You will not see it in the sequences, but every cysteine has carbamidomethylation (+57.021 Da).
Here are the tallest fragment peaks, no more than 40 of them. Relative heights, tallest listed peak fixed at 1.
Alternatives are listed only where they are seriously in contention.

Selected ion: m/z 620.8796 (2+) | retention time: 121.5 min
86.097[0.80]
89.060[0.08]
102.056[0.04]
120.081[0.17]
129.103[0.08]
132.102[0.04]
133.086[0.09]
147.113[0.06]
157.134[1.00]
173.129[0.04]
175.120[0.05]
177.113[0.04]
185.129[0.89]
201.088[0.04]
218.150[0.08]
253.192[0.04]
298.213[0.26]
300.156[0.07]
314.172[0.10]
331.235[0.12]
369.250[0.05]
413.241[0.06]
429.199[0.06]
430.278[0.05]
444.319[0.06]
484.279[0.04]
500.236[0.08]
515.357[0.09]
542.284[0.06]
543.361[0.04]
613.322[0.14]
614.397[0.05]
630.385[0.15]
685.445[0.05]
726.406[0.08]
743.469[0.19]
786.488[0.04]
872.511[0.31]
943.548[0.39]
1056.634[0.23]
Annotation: immonium L/I 86.097 | immonium E 102.056 | y1-H2O 129.103 | y1 147.113 | a2 157.134 | b2 185.129 | int. AE 201.088 | y2 218.150 | b3 298.213 | int. IDA 300.156 | int. LAE 314.172 | y3 331.235 | b4 369.250 | int. IDAL 413.241 | int. AEID 429.199 | y4 444.319 | y5 515.357 | y6 630.385 | b7 726.406 | y7 743.469 | y8 872.511 | y9 943.548 | y10 1056.634
Leading candidate: AILAEIDALLAK (confidence 99%)
Chemical formula: C57H101N13O17 | Mass error: +0.7 ppm | Share of listed intensity explained: 83% | Backbone bonds with an ion: 10 of 11 | Neutral mass: 1239.745 Da | Stretches of unproven order: A1-I2

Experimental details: The proteins were cleaved with trypsin. MS used: Q Exactive.